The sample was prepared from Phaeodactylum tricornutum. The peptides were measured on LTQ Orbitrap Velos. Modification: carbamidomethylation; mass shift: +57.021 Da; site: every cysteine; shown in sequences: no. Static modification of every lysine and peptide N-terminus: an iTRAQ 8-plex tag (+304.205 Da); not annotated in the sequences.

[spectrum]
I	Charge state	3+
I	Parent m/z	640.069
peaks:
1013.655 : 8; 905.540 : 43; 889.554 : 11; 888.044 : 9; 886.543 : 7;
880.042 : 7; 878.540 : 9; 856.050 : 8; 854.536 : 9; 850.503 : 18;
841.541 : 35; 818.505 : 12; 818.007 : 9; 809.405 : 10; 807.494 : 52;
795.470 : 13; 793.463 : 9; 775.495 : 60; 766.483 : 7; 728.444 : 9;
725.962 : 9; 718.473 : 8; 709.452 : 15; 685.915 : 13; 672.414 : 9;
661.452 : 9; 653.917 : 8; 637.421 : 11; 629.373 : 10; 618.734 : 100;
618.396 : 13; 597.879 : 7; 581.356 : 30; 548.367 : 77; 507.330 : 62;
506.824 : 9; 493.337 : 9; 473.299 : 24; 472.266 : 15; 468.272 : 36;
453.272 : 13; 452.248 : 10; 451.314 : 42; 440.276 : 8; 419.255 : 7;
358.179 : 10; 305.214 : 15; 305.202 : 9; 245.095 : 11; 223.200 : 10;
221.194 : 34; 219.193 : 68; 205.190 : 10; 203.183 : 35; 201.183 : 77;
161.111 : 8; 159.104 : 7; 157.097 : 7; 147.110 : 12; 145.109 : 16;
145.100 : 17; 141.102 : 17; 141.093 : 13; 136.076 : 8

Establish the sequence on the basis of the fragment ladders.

Precursor m/z = 640.069, charge = 3+, neutral mass = 1917.185 Da.

y ions, from the C-terminus, starting at water plus a proton (19.018):
y1 451.314: +432.296 = K(+304.21)
y2 548.367: +97.053 = P
y3 661.452: +113.085 = L/I
y5 905.540: +244.088 = a gap, perhaps D + E, or M(+15.99) + P
From the final y ion to the whole peptide (MH+): 1012.65 = residues not identified by this step

Reading from the N-terminal end, the b series starts at a proton (1.007):
b1 468.272: +467.265 = Y with the terminal +304.21
b2 581.356: +113.084 = L/I
b3 1013.655: +432.299 = K(+304.21)

Partial sequence: YLK[244.088]LPK. Leu and Ile weigh the same, so both are written L.

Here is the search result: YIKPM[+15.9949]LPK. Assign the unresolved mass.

PM[+15.9949] accounts for the 244.088 gap (calc. 244.088).
The whole peptide comes to 1917.189 Da, against 1917.185 measured.

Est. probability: 0.90
Could also be: YIKP[+15.9949]MLPK, 0.10
Labelled peaks (top candidate): 618.734 -> precursor-64^3; 548.367 -> y2; 507.330 -> b3^2; 905.540 -> y5; 451.314 -> y1; 468.272 -> b1; 841.541 -> y5-64; 581.356 -> b2; 305.214 -> intact tag; 453.272 -> y5^2; 685.915 -> b6^2; 629.373 -> b5^2; 358.179 -> internal-PM[+15.9949]L; 661.452 -> y3; 725.962 -> y7^2; 440.276 -> a1; 136.076 -> immonium Y; 1013.655 -> b3